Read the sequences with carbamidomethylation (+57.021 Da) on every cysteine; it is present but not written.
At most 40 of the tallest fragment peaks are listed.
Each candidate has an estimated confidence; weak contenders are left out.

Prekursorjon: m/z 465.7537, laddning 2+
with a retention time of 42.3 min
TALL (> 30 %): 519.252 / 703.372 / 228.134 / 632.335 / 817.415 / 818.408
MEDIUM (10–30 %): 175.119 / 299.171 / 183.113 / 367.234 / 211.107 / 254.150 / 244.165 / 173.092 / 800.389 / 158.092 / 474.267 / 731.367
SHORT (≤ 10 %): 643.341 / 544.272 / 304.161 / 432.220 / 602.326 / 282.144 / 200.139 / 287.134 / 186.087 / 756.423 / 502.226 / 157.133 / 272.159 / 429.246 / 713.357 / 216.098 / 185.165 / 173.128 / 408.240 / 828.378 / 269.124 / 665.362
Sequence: LNALSQER - high, 99%
Mods: none
Precursor mass error: -0.2 ppm
Intensity explained: 71%
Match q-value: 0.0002
Species: Ruegeria pomeroyi
Measured neutral mass: 929.493 Da
Order not shown by the fragments: none
Annotation:
mz,ion
158.092,y1-NH3
175.119,y1
186.087,internal NA
200.139,a2
211.107,b2-NH3
216.098,internal SQ
228.134,b2
254.150,internal ALS-H2O
272.159,internal ALS
282.144,b3-NH3
287.134,y2-NH3
299.171,b3
304.161,y2
432.220,y3
502.226,y4-NH3
519.252,y4
632.335,y5
703.372,y6
800.389,y7-NH3
817.415,y7
Another precursor seems to contribute: TALVDGQPK, 2+, precursor 464.76. Ions: b2 173.092, y2 244.165, y4 429.246, y5 544.272, y6 643.341, y7 756.423

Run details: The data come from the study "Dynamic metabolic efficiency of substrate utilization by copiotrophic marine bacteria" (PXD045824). The study's record names Alteromonas macleodii and Ruegeria pomeroyi DSS-3. Sample conditions: strain: DSS-3; material: cells; medium: acetate. The proteins were cleaved with trypsin. The mass spectrometer was Orbitrap Fusion.